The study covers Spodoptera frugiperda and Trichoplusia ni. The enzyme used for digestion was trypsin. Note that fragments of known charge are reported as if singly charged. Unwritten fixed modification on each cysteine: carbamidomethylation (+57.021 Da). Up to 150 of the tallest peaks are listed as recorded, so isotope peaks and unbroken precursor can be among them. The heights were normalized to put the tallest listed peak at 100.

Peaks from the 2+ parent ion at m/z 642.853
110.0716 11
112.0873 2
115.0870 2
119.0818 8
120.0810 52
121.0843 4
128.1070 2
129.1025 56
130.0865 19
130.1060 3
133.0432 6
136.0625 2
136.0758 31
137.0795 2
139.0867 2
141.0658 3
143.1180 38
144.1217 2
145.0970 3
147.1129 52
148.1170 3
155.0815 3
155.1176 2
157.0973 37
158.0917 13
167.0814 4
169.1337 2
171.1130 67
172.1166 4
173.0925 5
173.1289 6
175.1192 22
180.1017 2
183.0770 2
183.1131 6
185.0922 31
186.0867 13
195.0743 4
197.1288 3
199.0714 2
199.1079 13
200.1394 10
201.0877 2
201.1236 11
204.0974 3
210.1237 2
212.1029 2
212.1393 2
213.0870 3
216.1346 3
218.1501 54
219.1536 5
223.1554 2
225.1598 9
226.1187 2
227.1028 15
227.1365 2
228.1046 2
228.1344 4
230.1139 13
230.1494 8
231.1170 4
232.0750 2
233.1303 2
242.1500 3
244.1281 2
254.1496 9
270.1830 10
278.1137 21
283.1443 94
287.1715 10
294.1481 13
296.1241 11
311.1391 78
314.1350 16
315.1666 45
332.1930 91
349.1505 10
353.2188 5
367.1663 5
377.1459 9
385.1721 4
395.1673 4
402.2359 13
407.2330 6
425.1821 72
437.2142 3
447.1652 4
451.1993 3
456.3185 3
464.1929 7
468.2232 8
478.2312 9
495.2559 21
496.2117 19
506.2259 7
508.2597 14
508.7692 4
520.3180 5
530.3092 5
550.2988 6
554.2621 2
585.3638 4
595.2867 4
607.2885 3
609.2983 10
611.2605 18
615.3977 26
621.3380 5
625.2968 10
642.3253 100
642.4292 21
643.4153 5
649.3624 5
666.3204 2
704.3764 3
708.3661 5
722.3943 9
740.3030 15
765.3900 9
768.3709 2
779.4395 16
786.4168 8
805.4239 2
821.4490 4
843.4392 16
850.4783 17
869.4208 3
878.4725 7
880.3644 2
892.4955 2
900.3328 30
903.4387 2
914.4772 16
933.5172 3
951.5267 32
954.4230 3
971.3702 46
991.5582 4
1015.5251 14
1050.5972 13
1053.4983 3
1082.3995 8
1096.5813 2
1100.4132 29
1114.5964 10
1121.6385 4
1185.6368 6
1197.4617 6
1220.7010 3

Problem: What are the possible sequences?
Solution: VAVTAGHEILM[Oxidation]K
Conf.: very high, 99%

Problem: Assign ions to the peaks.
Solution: 147.1129: y1+, 294.1481: y2+, 407.2330: y3+, 520.3180: y4+, 649.3624: y5+, 786.4168: y6+, 843.4392: y7+, 914.4772: y8+, 1015.5251: y9+, 1114.5964: y10+, 1185.6368: y11+, 171.1130: b2+, 270.1830: b3+, 765.3900: b8+, 878.4725: b9+, 991.5582: b10+, 129.1025: y1-H2O+, 130.0865: y1-NH3+, 230.1494: y2-CH4SO+, 456.3185: y4-CH4SO+, 585.3638: y5-CH4SO+, 779.4395: y7-CH4SO+, 951.5267: y9-CH4SO+, 1050.5972: y10-CH4SO+, 1096.5813: y10-H2O+, 1121.6385: y11-CH4SO+, 353.2188: b4-H2O+, 143.1180: a2+, 850.4783: a9+, 110.0716: imm(H), 130.1060: y1-H2O+ 13C, 144.1217: a2+ 13C, 148.1170: y1+ 13C, 172.1166: b2+ 13C

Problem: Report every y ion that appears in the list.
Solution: y1, y2, y3, y4, y5, y6, y7, y8, y9, y10 and y11.